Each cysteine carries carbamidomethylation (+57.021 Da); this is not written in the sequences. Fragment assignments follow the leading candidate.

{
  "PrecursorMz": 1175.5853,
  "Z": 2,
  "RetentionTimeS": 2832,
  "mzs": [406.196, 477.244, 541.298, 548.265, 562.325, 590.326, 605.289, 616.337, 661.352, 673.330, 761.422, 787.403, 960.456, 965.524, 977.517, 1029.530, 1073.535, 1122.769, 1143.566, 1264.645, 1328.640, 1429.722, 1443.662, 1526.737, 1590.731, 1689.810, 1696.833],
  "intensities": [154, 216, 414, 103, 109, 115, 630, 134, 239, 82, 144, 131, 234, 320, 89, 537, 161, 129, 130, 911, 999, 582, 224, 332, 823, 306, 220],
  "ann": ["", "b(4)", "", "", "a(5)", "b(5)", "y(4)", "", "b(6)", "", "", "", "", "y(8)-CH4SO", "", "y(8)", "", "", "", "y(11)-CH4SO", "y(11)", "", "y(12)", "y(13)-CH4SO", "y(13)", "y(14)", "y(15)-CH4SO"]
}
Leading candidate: ALYELAVFDPSDPVLDPM(+15.99)WR 0.55; ALYELAVFDPSDPVLDPMW(+15.99)R 0.25; ALYELAVFDPSDPVLDP(+15.99)MWR 0.05
From protein: Photosystem II CP47 reaction center protein (psbB, P56777); Precursor neutral mass: 2349.156 Da

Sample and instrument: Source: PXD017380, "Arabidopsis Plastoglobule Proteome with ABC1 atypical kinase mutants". Sample species: Arabidopsis thaliana. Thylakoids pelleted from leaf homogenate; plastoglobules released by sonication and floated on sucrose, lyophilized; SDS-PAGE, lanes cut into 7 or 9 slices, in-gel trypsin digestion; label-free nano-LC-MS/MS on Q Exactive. Sample details: strain: Col-0; time: 2.5 weeks growth; medium: soil, 16 hour photoperiod. Proteolytic enzyme: trypsin. MS instrument: Q Exactive.